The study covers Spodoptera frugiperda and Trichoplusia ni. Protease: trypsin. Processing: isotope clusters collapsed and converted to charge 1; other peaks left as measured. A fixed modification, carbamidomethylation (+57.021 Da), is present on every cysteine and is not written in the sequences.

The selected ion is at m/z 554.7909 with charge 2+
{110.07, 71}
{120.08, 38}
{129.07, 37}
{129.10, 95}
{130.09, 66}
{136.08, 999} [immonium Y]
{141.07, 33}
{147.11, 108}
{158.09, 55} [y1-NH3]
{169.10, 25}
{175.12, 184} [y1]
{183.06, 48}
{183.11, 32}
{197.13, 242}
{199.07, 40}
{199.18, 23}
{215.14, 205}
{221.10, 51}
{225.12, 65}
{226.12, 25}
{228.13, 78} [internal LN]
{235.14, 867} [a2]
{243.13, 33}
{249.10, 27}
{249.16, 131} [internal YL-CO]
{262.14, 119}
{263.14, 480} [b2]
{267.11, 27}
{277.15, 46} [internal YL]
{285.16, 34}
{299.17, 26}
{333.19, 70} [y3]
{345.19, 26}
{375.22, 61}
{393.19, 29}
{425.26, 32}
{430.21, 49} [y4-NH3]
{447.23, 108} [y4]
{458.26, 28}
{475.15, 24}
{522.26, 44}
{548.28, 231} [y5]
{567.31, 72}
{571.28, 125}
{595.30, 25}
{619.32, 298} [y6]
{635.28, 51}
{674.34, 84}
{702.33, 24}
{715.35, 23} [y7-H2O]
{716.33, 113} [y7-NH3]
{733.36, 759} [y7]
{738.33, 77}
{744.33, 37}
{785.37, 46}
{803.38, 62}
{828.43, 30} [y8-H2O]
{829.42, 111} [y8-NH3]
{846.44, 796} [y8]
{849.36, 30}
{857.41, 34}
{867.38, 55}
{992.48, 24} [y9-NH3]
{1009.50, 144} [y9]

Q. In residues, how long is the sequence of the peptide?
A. It contains 10 residues.

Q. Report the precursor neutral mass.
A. The m/z less the proton mass (1.00728), all multiplied by 2, is 1107.567 Da.

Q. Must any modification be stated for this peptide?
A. Negative.

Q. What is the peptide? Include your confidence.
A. VYLNATNGTR
Estimated confidence: 99%

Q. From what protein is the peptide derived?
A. Calcium-binding mitochondrial carrier protein Aralar1 isoform X1 (LOC118268110, A0A9R0D309, Spodoptera frugiperda), residues 253 to 262.

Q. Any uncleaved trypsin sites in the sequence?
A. Missed sites: 0.